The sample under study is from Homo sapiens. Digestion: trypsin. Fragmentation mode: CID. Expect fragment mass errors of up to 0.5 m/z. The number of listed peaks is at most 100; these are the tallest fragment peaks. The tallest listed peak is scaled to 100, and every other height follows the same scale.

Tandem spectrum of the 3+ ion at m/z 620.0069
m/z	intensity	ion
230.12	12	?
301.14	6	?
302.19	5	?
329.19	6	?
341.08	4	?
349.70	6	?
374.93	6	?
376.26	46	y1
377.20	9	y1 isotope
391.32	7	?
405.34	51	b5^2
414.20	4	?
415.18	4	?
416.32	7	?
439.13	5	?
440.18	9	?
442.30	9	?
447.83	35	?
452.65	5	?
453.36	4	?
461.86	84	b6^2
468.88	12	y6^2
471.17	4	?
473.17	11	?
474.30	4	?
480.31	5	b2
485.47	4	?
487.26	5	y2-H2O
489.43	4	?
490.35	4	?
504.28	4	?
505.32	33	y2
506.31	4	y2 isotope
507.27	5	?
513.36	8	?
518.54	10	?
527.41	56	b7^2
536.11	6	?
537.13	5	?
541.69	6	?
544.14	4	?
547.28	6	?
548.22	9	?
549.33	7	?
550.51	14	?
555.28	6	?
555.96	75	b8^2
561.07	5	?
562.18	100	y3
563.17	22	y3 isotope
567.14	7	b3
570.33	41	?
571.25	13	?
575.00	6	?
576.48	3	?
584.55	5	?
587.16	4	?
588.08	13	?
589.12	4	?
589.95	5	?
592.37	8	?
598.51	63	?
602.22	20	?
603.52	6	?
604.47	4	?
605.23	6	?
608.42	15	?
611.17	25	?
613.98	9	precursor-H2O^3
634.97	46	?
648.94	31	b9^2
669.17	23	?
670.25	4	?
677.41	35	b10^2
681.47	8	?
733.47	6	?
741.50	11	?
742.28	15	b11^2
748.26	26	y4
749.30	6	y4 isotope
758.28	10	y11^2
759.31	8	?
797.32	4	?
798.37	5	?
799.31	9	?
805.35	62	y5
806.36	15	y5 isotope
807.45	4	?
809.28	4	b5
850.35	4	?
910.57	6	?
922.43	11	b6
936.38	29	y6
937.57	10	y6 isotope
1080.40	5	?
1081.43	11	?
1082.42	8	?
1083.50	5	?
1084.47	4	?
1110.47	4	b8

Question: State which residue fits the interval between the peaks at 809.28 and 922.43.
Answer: gap=113.15; residue=leucine or isoleucine (L/I); residue mass=113.08

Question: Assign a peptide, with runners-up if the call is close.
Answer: (tmt)-IHSNQIMGWGEK(tmt) (confidence 99%)